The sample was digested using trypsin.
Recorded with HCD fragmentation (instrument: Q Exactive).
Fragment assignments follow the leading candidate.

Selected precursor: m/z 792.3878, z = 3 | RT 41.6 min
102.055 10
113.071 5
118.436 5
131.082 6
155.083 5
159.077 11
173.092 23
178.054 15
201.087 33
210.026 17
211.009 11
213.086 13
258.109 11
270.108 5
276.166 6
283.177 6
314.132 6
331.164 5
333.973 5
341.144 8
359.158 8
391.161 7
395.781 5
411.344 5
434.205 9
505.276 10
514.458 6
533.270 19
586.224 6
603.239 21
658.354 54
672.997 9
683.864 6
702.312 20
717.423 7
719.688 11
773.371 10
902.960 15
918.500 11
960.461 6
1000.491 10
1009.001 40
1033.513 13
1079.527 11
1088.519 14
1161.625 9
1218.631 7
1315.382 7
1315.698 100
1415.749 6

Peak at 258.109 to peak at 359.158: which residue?
It works out to 101.049, which fits threonine (T) (residue mass 101.048).

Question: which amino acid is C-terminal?
R, that is, arginine.

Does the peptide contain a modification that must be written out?
Nope.

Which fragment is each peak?
102.055 -> imm. E, 131.082 -> int(GT-28), 155.083 -> int(PG), 159.077 -> int(GT), 173.092 -> a2, 201.087 -> b2, 213.086 -> int(PD), 258.109 -> b3, 276.166 -> y2, 283.177 -> int(PGK), 314.132 -> int(TPD), 341.144 -> b4-18, 359.158 -> b4, 391.161 -> int(FNE), 603.239 -> int(PDFNE), 658.354 -> y12^2, 702.312 -> int(PDFNEV), 717.423 -> y6, 902.960 -> y16^2, 918.500 -> y8, 960.461 -> y17^2, 1000.491 -> y18-17^2, 1009.001 -> y18^2, 1033.513 -> y9, 1079.527 -> y20-17^2, 1161.625 -> y10, 1218.631 -> y11, 1315.698 -> y12

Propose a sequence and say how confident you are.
{"AEGTPDFNEVPGKDSNQSILTR": "firm, 99%"}

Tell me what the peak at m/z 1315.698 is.
m/z: 1315.698 | Ion: y12 | Description: the last 12 residues (PGKDSNQSILTR), charge 1+

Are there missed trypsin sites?
The missed-cleavage count is 1, with no cut after K13.

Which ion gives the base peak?
The m/z 1315.698 peak is y12, meaning the last 12 residues (PGKDSNQSILTR), charge 1+.

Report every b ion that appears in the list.
b2, b3 and b4.